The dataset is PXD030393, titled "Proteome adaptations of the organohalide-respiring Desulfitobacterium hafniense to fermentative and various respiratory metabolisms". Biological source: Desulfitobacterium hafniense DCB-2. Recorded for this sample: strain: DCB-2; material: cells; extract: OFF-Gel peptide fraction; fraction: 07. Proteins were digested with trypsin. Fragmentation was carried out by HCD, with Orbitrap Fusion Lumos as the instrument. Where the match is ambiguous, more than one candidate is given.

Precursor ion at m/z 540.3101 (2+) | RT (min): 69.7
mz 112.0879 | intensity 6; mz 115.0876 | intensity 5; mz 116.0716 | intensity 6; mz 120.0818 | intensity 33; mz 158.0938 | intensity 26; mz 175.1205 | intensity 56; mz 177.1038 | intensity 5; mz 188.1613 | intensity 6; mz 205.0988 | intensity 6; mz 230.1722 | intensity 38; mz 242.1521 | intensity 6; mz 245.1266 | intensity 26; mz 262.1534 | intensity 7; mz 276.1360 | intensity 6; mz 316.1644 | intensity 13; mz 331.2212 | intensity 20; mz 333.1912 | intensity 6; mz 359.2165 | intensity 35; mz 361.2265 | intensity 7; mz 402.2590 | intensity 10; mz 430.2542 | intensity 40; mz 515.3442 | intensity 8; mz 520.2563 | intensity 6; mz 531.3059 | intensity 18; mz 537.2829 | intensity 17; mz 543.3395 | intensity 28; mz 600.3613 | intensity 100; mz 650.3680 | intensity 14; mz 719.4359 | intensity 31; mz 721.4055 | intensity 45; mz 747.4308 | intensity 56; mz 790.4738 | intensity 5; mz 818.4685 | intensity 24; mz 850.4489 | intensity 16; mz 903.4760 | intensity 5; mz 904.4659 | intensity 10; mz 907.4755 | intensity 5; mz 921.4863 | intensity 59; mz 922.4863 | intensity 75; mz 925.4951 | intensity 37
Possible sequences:
* [TMT6plex]-EALGFASR: 99%
Calculated monoisotopic mass: 1078.5974 Da
Error: +7.6 ppm
Share of listed intensity explained: 75%
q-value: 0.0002
Source protein: ATPase AAA-2 domain protein (Dhaf_0389, B8G1T3)
Location: 676-683
Species: Desulfitobacterium hafniense
Neutral mass: 1078.606 Da
Residues whose order the peaks leave open: none
Fragment assignments:
immonium R-NH3 112.09
immonium F 120.08
y1-NH3 158.09
y1 175.12
internal GF-CO 177.10
internal GF 205.10
cleaved tag 230.17
internal ALG 242.15
y2-NH3 245.13
y2 262.15
internal GFA 276.14
y3-NH3 316.16
a1 331.22
y3 333.19
b1 359.22
a2 402.26
b2 430.25
a3 515.34
y5-NH3 520.26
precursor-H2O(2+) 531.31
y5 537.28
b3 543.34
b4 600.36
y6 650.37
a5 719.44
y7 721.41
b5 747.43
a6 790.47
b6 818.47